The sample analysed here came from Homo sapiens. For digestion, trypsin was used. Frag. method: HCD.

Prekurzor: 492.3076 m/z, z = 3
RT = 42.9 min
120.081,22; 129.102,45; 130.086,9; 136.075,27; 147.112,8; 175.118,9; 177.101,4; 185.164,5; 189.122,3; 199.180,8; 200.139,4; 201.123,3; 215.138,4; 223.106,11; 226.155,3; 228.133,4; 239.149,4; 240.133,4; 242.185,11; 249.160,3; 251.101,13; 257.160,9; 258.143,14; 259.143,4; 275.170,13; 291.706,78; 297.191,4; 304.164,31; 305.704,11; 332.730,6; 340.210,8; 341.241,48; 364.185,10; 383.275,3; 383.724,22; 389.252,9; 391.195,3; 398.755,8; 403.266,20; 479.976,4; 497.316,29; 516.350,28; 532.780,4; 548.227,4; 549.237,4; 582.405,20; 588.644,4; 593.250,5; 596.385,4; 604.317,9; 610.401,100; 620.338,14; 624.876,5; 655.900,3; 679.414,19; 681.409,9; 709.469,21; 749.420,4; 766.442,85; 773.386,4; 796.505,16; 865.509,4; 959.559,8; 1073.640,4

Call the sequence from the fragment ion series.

The neutral mass calculated from the precursor m/z 492.3076 and charge 3+ is 1473.901 Da.

For the y series, read from the C-terminus and start from water plus a proton (19.018):
y1 147.112: +128.094 = K
y2 275.170: +128.058 = Q
y3 403.266: +128.096 = K
y4 516.350: +113.084 = L/I
y5 679.414: +163.064 = Y
y6 766.442: +87.028 = S
y7 865.509: +99.067 = V
Delta mass, final y ion to intact peptide (MH+): 609.40 = an unread stretch

We read the b series from the N-terminus, starting from a proton (1.007):
b(n) 383.275: +382.268 = an unread stretch
b(n) 497.316: +114.041 = N
b(n) 610.401: +113.085 = L/I
b(n) 709.469: +99.068 = V
b(n) 796.505: +87.036 = S
b(n) 959.559: +163.054 = Y

From these steps alone: <gap 382.268>NLVSYLKQK. I and L are not distinguished.

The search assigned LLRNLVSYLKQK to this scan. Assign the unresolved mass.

LLR accounts for the 382.268 gap (calc. 382.269).
Calculated mass 1473.903 Da; observed 1473.901 Da.

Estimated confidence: high, 99%
Peak identities:
mz,ion
129.102,y1-H2O
130.086,y1-NH3
136.075,imm Y
147.112,y1
199.180,a2
200.139,int(NL-CO)
223.106,int(SY-CO)
228.133,int(NL)
242.185,int(LK)
249.160,b4 2+
251.101,int(SY)
257.160,y2-H2O
258.143,y2-NH3
275.170,y2
297.191,b5-NH3 2+
305.704,b5 2+
340.210,y5 2+
364.185,int(SYL)
383.275,b3
383.724,y6 2+
398.755,b7 2+
403.266,y3
497.316,b4
516.350,y4
582.405,a5
610.401,b5
624.876,y10 2+
655.900,b11-H2O 2+
679.414,y5
681.409,y11 2+
709.469,b6
749.420,y6-NH3
766.442,y6
796.505,b7
865.509,y7
959.559,b8